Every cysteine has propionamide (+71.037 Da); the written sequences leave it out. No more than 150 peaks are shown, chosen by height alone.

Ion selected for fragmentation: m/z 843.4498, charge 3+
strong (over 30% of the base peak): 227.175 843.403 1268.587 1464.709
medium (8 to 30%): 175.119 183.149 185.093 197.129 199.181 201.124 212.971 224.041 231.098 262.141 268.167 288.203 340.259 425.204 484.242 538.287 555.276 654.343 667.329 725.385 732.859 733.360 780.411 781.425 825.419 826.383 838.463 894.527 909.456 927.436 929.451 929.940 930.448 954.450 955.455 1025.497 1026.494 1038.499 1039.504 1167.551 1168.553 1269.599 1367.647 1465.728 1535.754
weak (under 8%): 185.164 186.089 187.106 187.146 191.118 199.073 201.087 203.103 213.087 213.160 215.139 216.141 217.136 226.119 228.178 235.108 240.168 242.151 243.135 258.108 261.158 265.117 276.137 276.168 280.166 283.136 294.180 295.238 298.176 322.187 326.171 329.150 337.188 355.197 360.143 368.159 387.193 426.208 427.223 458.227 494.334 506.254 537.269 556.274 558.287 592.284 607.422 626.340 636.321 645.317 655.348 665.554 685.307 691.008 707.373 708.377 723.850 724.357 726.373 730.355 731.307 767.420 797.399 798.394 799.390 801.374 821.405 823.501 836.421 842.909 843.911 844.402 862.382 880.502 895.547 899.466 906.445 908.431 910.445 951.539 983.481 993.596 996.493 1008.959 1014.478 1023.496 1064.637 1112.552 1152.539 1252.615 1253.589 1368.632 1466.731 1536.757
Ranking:
- ILIPGISEAVAPVTEEELELYDK: 99%
Mods: none
Theoretical neutral mass: 2527.3309 Da
Precursor mass error: -1.3 ppm
Intensity explained: 39%
Bonds covered: 18 of 22
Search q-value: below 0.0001
Protein: Cytosolic non-specific dipeptidase (CNDP2, Q3ZC84)
Annotation: y2+ = 262.141; y3+ = 425.204; y4+ = 538.287; y5+ = 667.329; y6+ = 780.411; y7+ = 909.456; y8+ = 1038.499; y9+ = 1167.551; y10+ = 1268.587; y11+ = 1367.647; y12+ = 1464.709; y12++ = 732.859; y13+ = 1535.754; b2+ = 227.175; b3+ = 340.259; b5+ = 494.334; b6+ = 607.422; b8+ = 823.501; b9+ = 894.527; b10+ = 993.596; b11+ = 1064.637; y12-H2O++ = 723.850; a2+ = 199.181; int(AVA) = 242.151; int(IPG) = 268.167; int(PVT-H2O) = 280.166; int(PVT) = 298.176; int(PGIS) = 355.197; int(TEE) = 360.143; int(PGISE) = 484.242; int(PGISEA) = 555.276; int(PVTEEE) = 685.307; b2+ 13C = 228.178; y3+ 13C = 426.208; y12-H2O++ 13C = 724.357; y12++ 13C = 733.360; y8+ 13C = 1039.504; y9+ 13C = 1168.553; y10+ 13C = 1269.599; y13+ 13C = 1536.757

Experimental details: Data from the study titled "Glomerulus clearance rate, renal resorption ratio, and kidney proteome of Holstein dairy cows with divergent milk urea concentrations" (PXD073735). This one is from Bos taurus. Enzyme used for proteolysis: trypsin. Instrument used: Q Exactive HF.